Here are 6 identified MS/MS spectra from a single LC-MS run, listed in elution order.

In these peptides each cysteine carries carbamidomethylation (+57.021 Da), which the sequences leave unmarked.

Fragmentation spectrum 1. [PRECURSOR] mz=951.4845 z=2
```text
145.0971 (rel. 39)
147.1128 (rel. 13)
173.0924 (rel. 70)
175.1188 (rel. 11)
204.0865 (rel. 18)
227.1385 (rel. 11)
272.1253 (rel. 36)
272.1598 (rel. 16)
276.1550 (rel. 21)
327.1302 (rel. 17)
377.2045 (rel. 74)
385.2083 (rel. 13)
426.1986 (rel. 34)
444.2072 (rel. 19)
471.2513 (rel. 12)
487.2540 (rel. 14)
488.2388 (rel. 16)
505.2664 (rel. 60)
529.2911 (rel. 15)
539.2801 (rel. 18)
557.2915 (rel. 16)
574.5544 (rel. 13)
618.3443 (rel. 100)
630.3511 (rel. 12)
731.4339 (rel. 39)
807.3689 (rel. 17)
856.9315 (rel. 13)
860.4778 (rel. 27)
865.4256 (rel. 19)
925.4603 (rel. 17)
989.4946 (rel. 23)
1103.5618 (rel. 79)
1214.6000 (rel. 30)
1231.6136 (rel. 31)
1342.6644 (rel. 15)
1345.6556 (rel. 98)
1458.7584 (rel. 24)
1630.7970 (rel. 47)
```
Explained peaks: a2 (145.10); y1 (147.11); b2 (173.09); internal VGD (272.13); b3 (272.16); y2 (276.16); y3 (377.20); internal VGDL (385.21); b5-H2O (426.20); b5 (444.21); y4-H2O (487.25); y4-NH3 (488.24); y4 (505.27); b6-H2O (539.28); b6 (557.29); y5 (618.34); y6 (731.43); y15-NH3^2 (856.93); y7 (860.48); y15^2 (865.43); y9 (1103.56); y10-NH3 (1214.60); y10 (1231.61); y11 (1345.66); y12 (1458.76); y14 (1630.80)
Assignment: TAVGDLNQNEEILQTEK
Estimated probability: 0.99
Modified residues: none
Precursor error: +8.7 ppm
Matched intensity: 84%
From protein: Glutamate receptor ionotropic, delta-2 (Grid2, Q61625)

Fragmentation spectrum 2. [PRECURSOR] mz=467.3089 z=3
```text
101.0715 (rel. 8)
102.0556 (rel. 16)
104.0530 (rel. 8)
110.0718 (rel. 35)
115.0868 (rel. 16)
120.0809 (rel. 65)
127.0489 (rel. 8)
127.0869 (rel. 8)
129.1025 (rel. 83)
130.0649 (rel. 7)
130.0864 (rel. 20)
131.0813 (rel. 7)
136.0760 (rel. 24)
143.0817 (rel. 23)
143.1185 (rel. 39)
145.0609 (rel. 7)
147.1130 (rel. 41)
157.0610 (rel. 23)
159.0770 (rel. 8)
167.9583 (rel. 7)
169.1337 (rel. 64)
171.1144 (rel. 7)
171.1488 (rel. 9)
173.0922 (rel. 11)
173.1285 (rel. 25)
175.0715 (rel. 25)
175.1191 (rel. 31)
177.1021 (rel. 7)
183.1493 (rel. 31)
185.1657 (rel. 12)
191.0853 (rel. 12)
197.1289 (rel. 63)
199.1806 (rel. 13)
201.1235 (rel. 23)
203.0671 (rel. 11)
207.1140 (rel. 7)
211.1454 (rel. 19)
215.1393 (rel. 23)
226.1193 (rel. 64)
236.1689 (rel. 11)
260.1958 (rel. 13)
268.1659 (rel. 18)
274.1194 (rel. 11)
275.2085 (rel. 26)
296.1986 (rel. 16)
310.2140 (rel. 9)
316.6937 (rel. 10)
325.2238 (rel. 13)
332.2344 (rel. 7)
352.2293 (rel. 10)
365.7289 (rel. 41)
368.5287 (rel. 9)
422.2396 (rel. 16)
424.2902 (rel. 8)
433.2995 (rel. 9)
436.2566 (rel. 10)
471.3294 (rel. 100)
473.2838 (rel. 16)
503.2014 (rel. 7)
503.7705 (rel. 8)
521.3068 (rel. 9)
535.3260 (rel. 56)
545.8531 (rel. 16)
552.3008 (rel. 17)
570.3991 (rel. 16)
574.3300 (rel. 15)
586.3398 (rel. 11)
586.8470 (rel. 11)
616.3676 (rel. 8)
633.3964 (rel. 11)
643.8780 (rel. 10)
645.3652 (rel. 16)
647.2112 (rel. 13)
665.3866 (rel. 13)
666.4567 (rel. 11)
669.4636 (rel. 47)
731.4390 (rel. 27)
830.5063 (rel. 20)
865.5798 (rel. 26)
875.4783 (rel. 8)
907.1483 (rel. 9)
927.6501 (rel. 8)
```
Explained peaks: immonium Q (101.07); y1-H2O (129.10); y1-NH3 (130.09); y1 (147.11); a2 (169.13); b2 (197.13); y4^2 (236.17); y2 (275.21); internal PVV (296.20); b3 (310.21); internal PVK (325.22); internal PQPV (422.24); internal VPVK (424.29); y8^2 (433.30); internal PIPQ (436.26); y4 (471.33); internal PQPVV (521.31); b5 (535.33); y10^2 (545.85); y5 (570.40); y6 (669.46); b7 (731.44); b8 (830.51); y8 (865.58)
Assignment: VPIPQPVVVPVKK
Estimated probability: 0.99
Modified residues: none
Precursor error: +6.1 ppm
Matched intensity: 43%
From protein: MKIAA0044 protein (Ppp2r5c, Q6ZQK4)

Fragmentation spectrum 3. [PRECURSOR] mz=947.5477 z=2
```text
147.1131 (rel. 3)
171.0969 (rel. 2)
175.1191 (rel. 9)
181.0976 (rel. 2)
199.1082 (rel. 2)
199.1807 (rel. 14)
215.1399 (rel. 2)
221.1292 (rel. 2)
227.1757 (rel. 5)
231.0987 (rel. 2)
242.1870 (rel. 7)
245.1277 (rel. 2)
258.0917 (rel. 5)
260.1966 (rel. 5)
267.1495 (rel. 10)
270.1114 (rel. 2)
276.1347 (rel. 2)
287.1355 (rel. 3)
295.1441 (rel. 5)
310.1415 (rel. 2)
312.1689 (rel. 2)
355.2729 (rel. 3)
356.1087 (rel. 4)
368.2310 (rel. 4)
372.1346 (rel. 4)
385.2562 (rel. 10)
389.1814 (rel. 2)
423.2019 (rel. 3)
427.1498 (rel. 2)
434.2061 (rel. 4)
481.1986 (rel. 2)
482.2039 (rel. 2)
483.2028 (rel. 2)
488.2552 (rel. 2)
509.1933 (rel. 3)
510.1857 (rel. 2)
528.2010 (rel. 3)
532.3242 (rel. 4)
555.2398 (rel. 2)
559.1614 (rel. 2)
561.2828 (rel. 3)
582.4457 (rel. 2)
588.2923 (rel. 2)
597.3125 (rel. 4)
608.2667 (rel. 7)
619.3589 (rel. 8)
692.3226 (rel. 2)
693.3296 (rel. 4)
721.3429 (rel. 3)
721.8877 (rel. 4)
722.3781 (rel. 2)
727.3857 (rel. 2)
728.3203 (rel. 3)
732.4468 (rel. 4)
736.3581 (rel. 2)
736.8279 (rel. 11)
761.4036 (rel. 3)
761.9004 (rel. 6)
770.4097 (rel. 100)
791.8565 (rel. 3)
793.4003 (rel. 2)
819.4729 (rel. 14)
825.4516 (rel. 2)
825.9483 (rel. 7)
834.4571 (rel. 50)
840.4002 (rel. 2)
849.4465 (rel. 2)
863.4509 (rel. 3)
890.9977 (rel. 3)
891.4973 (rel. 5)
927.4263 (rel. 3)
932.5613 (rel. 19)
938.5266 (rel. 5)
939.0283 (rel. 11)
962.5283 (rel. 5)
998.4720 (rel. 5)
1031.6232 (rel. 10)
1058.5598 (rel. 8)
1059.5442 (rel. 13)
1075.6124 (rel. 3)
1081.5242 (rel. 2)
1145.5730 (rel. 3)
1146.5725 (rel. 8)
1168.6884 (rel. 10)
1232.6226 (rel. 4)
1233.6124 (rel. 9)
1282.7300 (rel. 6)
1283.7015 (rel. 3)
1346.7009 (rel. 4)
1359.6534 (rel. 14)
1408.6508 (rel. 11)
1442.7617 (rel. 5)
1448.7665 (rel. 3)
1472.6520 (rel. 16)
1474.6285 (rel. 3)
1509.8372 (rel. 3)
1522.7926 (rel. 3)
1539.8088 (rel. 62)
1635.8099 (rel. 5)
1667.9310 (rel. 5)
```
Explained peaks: y1 (175.12); a2 (199.18); b2 (227.18); internal IK (242.19); internal FP (245.13); internal PC (258.09); b3 (355.27); y3-NH3 (368.23); internal PCN (372.13); y3 (385.26); internal PCNH (509.19); y4 (532.32); internal PCNHV (608.27); y5 (619.36); internal PCNHVL (721.34); y12^2 (721.89); y6 (732.45); y13-H2O^2 (761.40); y13-NH3^2 (761.90); y13^2 (770.41); y7 (819.47); y14-H2O^2 (825.45); y14-NH3^2 (825.95); y14^2 (834.46); b7 (863.45); y15^2 (891.00); y15^2 isotope (891.50); y8 (932.56); parent-H2O^2 (938.53); parent-NH3^2 (939.03); b8 (962.53); y9 (1031.62); b9 (1075.61); y10 (1168.69); y11 (1282.73); y12 (1442.76); b13 (1509.84); y13-NH3 (1522.79); y13 (1539.81)
Assignment: IIKPCNHVLSLSFPIR
Estimated probability: 0.99
Modified residues: only the fixed ones
Precursor error: +7.9 ppm
Matched intensity: 64%
From protein: Glutamate dehydrogenase 1, mitochondrial (Glud1, P26443)

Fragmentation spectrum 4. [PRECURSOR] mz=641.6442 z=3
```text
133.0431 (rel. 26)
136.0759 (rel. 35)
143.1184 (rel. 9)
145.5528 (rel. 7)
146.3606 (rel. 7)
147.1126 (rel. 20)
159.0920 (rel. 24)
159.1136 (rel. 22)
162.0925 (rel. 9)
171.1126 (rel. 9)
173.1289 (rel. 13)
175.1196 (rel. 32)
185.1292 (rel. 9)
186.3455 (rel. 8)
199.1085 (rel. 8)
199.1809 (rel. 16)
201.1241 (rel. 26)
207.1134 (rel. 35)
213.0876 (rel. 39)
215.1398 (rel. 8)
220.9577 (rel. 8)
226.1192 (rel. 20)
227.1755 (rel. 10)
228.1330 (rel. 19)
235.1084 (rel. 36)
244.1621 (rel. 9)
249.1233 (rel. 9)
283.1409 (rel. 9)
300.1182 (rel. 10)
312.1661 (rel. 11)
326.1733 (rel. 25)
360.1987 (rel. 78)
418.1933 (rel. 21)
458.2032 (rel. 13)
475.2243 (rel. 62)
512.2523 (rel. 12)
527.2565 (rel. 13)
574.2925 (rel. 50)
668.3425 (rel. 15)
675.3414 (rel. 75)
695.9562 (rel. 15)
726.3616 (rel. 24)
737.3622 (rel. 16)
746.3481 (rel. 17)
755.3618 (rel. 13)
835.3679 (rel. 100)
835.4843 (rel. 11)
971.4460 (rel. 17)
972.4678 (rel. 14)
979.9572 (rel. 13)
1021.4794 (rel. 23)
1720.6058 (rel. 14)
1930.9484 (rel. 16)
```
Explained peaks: immonium C(cam) (133.04); immonium W (159.09); internal TV-CO (173.13); y1 (175.12); internal TV (201.12); a2 (207.11); internal PD (213.09); b2 (235.11); internal SPD (300.12); internal PDL (326.17); y3 (360.20); y7^2 (418.19); y4-NH3 (458.20); y4 (475.22); internal PDLW (512.25); y5 (574.29); internal PDLWGV (668.34); y6 (675.34); b6 (746.35); y7 (835.37); b9-H2O (971.45); y9 (1021.48)
Assignment: FSPDLWGVSVCTVDGQR
Estimated probability: 0.99
Modified residues: only the fixed ones
Precursor error: +6.0 ppm
Matched intensity: 65%
From protein: Glutaminase kidney isoform, mitochondrial (Gls, D3Z7P3)

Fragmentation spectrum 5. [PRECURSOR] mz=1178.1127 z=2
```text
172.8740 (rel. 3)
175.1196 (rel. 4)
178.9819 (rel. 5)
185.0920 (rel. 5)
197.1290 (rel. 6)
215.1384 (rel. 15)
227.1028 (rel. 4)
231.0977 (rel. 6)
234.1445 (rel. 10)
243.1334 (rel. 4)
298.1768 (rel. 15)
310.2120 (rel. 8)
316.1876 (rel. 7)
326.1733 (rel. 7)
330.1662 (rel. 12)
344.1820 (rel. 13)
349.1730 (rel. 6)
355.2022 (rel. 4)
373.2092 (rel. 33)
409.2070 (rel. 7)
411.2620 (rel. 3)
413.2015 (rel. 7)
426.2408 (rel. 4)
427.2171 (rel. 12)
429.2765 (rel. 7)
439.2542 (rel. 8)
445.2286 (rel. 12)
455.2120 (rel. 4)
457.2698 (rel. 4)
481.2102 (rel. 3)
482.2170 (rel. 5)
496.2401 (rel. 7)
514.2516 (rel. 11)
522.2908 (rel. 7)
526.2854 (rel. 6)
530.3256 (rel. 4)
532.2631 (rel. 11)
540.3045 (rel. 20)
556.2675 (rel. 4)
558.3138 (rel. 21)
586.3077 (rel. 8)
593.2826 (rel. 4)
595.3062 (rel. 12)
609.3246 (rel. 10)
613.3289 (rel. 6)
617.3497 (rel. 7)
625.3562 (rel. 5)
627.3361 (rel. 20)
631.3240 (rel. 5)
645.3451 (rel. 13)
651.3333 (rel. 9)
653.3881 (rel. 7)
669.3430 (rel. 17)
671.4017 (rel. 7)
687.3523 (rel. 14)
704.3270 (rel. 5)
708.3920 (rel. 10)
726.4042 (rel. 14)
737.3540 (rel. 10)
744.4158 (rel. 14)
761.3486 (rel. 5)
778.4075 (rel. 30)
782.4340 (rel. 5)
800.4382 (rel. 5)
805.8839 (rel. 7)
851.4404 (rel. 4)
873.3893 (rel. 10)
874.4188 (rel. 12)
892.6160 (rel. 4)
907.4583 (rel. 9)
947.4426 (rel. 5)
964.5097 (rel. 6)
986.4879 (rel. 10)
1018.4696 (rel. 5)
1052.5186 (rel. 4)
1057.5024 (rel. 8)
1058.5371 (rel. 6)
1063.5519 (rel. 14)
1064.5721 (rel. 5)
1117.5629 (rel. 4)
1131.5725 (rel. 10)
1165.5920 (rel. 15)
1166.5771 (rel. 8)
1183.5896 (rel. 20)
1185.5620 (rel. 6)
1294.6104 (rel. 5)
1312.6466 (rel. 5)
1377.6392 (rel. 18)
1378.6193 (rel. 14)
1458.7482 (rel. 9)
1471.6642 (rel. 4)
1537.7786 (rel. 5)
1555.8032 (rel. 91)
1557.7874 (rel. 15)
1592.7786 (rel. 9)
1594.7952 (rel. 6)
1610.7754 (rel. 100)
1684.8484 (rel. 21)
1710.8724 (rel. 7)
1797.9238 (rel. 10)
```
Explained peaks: b2-H2O (197.13); b2 (215.14); internal TLT-H2O (298.18); b3-H2O (310.21); internal TLT (316.19); internal LTE-H2O (326.17); internal LTE (344.18); y3-H2O (355.20); y3 (373.21); b4-H2O (411.26); b4 (429.28); internal TLTE (445.23); b5-H2O (540.30); b5 (558.31); b6-H2O (653.39); b6 (671.40); y14^2 (778.41); b7-H2O (782.43); b7 (800.44); y10 (1117.56); y13 (1458.75); y14-H2O (1537.78); y14 (1555.80); y15 (1684.85); y16 (1797.92)
Assignment: ITLTEIEPPLMTATQETIPEK
Estimated probability: 0.90
Modified residues: none
Precursor error: -7.7 ppm
Matched intensity: 34%
From protein: Reticulon-1 (Rtn1, Q8K0T0)

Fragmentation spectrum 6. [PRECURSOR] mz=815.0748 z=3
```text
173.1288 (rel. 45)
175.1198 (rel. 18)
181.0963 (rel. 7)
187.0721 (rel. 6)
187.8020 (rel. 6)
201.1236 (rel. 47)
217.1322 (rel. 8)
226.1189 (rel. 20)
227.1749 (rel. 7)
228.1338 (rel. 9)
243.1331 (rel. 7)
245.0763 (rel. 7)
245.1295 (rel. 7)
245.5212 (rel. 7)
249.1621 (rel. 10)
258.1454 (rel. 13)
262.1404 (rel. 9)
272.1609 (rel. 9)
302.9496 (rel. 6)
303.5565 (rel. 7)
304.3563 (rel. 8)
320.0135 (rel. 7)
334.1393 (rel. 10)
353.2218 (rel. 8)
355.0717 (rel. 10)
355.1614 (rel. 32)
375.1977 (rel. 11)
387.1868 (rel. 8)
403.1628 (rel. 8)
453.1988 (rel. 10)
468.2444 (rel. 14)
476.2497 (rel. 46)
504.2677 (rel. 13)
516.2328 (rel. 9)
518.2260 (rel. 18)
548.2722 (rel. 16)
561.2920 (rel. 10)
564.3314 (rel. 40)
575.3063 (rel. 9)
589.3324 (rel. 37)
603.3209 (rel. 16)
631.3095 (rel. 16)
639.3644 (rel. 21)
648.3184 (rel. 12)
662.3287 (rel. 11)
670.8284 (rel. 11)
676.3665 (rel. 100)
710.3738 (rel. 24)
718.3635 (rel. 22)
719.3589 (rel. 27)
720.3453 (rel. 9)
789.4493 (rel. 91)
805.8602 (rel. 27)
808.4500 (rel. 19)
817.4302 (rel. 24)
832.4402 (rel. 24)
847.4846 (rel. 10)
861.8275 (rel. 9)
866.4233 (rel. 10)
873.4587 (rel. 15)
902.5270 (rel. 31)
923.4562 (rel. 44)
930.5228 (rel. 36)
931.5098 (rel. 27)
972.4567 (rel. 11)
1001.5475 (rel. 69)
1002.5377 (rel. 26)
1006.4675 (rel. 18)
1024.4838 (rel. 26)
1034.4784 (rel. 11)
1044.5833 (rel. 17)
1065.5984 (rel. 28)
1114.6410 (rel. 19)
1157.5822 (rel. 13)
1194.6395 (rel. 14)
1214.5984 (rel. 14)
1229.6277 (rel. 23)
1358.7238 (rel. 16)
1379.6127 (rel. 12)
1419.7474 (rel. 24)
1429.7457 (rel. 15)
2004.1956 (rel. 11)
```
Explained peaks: y1 (175.12); internal PGA (226.12); b3-H2O (334.14); internal EPGA (355.16); y3 (375.20); b4 (453.20); y4 (476.25); internal PGAEY (518.23); b5-H2O (548.27); y5 (589.33); internal PGAEYI (631.31); y6 (676.37); y13^2 (710.37); y7 (789.45); y8 (902.53); b9-H2O (1006.47); b9 (1024.48); y9 (1065.60); y10 (1194.64); y13 (1419.75)
Assignment: TSYTLTDLEPGAEYIISITAER
Estimated probability: 0.90
Modified residues: none
Precursor error: -5.7 ppm
Matched intensity: 37%
From protein: Tenascin-R (Tnr, Q8BYI9)
Apparently also in the isolation window: SLADELALVDVLEDK [z=2] - b2 (201.12); y2 (262.14); b3 (272.16); b4 (387.19); y4 (504.27); b5 (516.23); y6 (718.36); y7 (817.43); y8 (930.52); y9 (1001.55); y10 (1114.64); y13 (1429.75)

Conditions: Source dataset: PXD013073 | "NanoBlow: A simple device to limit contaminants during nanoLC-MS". In terms of species, the sample is from Mus musculus. Conditions of this sample: material: brain tryptic digest; dose: 100 ng peptide injected. Digested with trypsin. MS instrument: Q Exactive | fragmentation: HCD.